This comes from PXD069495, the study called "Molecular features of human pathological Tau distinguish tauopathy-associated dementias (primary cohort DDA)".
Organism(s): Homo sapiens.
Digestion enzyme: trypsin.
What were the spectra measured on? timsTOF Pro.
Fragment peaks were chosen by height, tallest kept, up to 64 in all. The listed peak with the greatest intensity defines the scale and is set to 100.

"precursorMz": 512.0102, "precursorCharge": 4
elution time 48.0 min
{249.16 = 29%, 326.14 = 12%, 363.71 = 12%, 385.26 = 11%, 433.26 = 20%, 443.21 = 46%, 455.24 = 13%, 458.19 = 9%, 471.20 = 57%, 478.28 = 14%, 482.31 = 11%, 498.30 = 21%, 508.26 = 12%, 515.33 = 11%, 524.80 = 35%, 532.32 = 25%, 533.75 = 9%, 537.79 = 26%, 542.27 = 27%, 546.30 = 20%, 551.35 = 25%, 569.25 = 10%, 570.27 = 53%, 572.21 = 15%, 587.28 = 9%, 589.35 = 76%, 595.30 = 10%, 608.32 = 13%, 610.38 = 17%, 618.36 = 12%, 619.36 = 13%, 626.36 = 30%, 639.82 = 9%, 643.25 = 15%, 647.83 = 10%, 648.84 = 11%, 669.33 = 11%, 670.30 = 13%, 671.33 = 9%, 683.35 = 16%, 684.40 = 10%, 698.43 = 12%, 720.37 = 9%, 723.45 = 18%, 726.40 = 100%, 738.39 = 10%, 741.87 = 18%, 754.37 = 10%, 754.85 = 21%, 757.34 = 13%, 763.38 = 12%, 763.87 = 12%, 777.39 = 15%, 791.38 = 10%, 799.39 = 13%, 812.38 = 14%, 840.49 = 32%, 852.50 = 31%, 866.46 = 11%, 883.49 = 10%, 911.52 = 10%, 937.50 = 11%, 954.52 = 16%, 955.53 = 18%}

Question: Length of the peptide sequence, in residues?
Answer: Residue count: 18.

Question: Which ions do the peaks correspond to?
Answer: y3 +LPR at 385.26; y4 +F at 532.32; y5 +G at 589.35; y6 +H at 726.40; y6++ at 363.71; y7 +R[+0.9840] at 883.49; y8 +A at 954.52; y9++ +H at 546.30; y11++ +MD at 669.33; y13++ +ST at 763.38; b14++ at 757.34; y7-NH3 at 866.46; y8-NH3 at 937.50; y9-NH3++ at 537.79; y10-NH3++ at 595.30; y13-H2O++ at 754.37; y13-NH3++ at 754.85; a2 at 249.16; internal HGFL at 455.24; y8 isotope at 955.53

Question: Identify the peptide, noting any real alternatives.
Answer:
1. YLATASTMDHAR[+0.9840]HGFLPR (prob. 90%)

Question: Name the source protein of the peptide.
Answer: Myelin basic protein (MBP, P02686), residues 148 to 165.